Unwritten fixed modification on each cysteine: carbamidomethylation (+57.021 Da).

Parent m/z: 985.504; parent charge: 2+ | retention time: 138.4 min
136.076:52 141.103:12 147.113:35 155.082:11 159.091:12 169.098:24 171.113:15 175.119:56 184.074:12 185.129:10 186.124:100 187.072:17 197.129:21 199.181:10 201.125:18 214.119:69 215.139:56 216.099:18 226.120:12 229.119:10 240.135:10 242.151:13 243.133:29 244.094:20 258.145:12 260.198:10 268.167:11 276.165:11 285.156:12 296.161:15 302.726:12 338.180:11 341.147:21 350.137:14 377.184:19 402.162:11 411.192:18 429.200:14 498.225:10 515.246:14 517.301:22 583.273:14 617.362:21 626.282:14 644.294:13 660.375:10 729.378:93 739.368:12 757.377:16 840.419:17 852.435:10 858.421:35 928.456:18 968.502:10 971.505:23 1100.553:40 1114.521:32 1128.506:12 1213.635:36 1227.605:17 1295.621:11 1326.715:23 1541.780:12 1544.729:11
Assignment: EIADSQLLEIEPDQLEK, probability 99%
Mods: none; Calculated mass: 1968.9892 Da; Protein match: Integrator complex subunit 7 (ints-7, G5EDW9); Residues: 539-555; Taxon: Caenorhabditis elegans; Residues whose order the peaks leave open: E1-I2, A3-D4, S5-Q6, P12-D13, Q14-E16
Fragment ions:
y1 147.113
y4 517.301
y6 729.378
y7 858.421
y8 971.505
y9 1100.553
y10 1213.635
y11 1326.715
y13 1541.780
b2 243.133
b4 429.200
b6 644.294
b7 757.377
y2-H2O 258.145
y7-H2O 840.419
b3-H2O 296.161
b4-H2O 411.192
b5-H2O 498.225
b6-H2O 626.282
b7-H2O 739.368
b8-H2O 852.435
a2 215.139
int. IA 185.129
int. AD 187.072
int. SQ 216.099
int. QL 242.151
int. DQ 244.094
int. PDQ 341.147
int. ADSQ 402.162
int. PDQLE 583.273

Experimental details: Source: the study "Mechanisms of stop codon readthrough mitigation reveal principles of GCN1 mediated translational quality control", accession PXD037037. Species listed for the study: Caenorhabditis elegans and Homo sapiens. Enzymatic digestion was performed using trypsin. Peptides were fragmented with HCD and the spectra were recorded on Q Exactive HF.